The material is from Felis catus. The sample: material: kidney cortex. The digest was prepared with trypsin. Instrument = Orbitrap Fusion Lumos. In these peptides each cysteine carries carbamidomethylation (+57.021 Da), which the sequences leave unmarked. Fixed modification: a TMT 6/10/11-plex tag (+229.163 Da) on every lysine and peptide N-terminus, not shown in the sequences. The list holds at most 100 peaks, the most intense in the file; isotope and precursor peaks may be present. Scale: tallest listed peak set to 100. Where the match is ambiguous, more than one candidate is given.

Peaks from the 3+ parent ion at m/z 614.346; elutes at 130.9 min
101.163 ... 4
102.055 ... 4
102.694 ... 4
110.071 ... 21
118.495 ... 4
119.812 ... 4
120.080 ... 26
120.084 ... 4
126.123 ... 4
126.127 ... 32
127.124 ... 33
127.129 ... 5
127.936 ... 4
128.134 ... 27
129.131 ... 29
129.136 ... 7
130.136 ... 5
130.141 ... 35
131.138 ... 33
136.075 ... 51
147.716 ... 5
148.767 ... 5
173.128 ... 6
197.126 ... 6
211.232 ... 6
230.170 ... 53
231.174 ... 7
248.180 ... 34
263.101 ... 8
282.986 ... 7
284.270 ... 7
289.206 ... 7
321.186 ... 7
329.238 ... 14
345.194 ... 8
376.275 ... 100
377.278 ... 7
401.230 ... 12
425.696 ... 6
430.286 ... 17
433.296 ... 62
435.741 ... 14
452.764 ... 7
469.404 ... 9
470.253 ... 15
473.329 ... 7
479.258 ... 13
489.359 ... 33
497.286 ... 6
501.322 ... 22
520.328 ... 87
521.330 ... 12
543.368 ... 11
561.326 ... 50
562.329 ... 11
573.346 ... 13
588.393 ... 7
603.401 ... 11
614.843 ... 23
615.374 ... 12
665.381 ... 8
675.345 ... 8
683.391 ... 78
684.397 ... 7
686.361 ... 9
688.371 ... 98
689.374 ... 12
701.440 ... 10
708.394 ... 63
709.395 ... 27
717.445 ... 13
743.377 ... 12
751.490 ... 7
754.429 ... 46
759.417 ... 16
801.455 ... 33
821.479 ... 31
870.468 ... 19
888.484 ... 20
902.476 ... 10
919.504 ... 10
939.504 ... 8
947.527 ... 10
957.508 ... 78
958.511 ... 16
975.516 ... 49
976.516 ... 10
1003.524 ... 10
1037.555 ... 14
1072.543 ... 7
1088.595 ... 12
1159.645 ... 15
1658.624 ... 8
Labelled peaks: imm. F at 120.080, reporter ion at 126.123, reporter ion at 126.127, reporter ion at 127.124, reporter ion at 127.129, reporter ion at 128.134, reporter ion at 129.131, reporter ion at 129.136, reporter ion at 130.136, reporter ion at 130.141, reporter ion at 131.138, cleaved tag at 230.170, cleaved tag 13C at 231.174, b1 at 329.238, y1 at 376.275, y1 13C at 377.278, b2 at 430.286, y2 at 489.359, b3 at 561.326, b3 13C at 562.329, y3 at 603.401, b4 at 708.394, b4 13C at 709.395, y4 at 717.445, b5 at 821.479, y6-NH3 at 902.476, y6 at 919.504, y7-NH3 at 1003.524, b7 at 1037.555
Candidate: VTMFLTDSNNIK
Est. probability: 0.99
PTMs: only the fixed ones; Calculated monoisotopic mass: 1840.0170 Da; Intensity explained: 39%; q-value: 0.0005; Protein: Lysine--tRNA ligase (KARS1, A0ABI7W7T6); Position in protein: 582-593; Taxon: Felis catus; Measured neutral mass: 1840.016 Da